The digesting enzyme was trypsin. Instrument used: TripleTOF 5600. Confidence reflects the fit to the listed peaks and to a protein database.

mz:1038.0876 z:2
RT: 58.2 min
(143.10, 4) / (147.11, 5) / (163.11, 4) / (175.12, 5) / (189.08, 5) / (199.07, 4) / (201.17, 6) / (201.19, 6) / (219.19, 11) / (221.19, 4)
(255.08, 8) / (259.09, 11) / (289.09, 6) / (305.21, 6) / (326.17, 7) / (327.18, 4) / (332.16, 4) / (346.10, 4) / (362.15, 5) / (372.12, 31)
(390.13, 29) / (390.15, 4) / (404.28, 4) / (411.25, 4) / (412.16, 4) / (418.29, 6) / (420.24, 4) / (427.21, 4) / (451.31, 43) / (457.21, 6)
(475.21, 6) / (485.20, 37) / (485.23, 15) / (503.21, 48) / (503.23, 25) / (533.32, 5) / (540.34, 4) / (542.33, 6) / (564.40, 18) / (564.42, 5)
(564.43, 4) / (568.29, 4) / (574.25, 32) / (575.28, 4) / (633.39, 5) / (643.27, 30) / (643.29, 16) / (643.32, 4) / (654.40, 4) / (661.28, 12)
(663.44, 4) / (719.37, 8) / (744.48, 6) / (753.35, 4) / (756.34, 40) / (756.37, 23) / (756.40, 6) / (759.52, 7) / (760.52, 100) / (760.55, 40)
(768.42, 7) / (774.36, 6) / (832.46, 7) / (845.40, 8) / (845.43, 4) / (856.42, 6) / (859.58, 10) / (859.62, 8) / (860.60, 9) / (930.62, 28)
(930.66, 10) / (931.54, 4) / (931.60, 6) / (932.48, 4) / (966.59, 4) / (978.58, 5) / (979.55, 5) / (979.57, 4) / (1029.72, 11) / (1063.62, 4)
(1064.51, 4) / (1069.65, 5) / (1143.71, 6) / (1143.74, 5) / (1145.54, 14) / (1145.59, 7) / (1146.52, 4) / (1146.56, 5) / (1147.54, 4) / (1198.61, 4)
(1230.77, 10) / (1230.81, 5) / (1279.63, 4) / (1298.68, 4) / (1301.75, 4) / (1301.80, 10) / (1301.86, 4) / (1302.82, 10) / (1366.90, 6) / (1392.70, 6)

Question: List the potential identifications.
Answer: [+42.0106]-MDTIASIASNVAVPVLK[+304.2054], probability 0.99

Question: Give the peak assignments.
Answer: {"451.31": "y1", "564.40": "y2", "760.52": "y4", "859.58": "y5", "930.62": "y6", "1143.74": "y8", "1230.77": "y9", "1301.80": "y10", "289.09": "b2", "390.13": "b3", "503.21": "b4", "574.25": "b5", "661.28": "b6", "774.36": "b7", "845.40": "b8", "1145.54": "b11", "372.12": "b3-H2O", "485.20": "b4-H2O", "643.27": "b6-H2O", "756.37": "b7-H2O", "305.21": "whole tag"}

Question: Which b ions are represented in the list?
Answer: b2, b3, b4, b5, b6, b7, b8 and b11.

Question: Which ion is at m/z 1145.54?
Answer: It is b11 at m/z 1145.54: the first 11 residues (MDTIASIASNV), charge 1+.

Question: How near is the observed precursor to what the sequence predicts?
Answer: Using the theoretical m/z of 1038.0898, one obtains an error of -2.1 ppm.

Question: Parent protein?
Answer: AAA+ ATPase domain-containing protein (Ahy_A03g014726, A0A445DYN0), residues 1 to 17 (shared; other genes: 1).